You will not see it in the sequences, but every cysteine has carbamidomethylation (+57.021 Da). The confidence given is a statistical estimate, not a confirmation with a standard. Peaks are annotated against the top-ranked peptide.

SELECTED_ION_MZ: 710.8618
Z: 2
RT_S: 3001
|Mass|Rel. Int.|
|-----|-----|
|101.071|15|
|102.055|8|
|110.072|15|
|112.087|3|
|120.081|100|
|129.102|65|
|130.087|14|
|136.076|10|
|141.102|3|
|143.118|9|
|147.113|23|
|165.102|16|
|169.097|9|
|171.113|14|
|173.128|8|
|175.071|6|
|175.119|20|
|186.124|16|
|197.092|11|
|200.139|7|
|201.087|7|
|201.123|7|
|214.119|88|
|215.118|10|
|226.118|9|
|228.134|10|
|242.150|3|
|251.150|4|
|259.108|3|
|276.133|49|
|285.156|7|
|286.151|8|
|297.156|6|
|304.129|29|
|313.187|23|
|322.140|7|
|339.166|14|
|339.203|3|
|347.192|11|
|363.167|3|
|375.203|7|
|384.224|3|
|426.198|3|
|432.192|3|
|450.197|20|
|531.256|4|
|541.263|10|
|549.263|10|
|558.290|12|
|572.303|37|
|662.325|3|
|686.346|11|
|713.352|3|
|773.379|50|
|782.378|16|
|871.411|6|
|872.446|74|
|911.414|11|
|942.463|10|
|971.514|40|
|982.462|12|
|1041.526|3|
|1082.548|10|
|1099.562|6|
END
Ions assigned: y1 +K 147.11, y3 +AE 347.19, y5 +PQ 572.30, y6 +N 686.35, y7 +S 773.38, y8 +V 872.45, y9 +V 971.51, y10 +Q 1099.56, b2 +SS 175.07, b3 +F 322.14, b4 +Q 450.20, b5 +V 549.26, y1-H2O 129.10, y1-NH3 130.09, y10-NH3 1082.55, b3-H2O 304.13, b5-H2O 531.26, internal QV-CO 200.14, internal AE 201.09, internal PQ 226.12, internal QV 228.13, internal FQ 276.13, internal PQA 297.16, internal SFQ 363.17, internal FQV 375.20, internal PQAE 426.20, immonium Q 101.07, immonium E 102.06, immonium F 120.08
Candidate peptides:
1. SSFQVVSNPQAEK: 90%
Modified residues: none; Precursor mass error: +6.8 ppm; Precursor neutral mass: 1419.709 Da; Order not fixed by the main ion series: P9-Q10, A11-E12

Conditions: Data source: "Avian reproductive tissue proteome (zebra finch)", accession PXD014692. The sample was prepared from Taeniopygia guttata. Experimental condition: run type: fraction series; extract: RIPA buffer protein extract, SDS-PAGE in-gel tryptic digest. Digestion was done with trypsin. Instrument and fragmentation method: Q Exactive, HCD.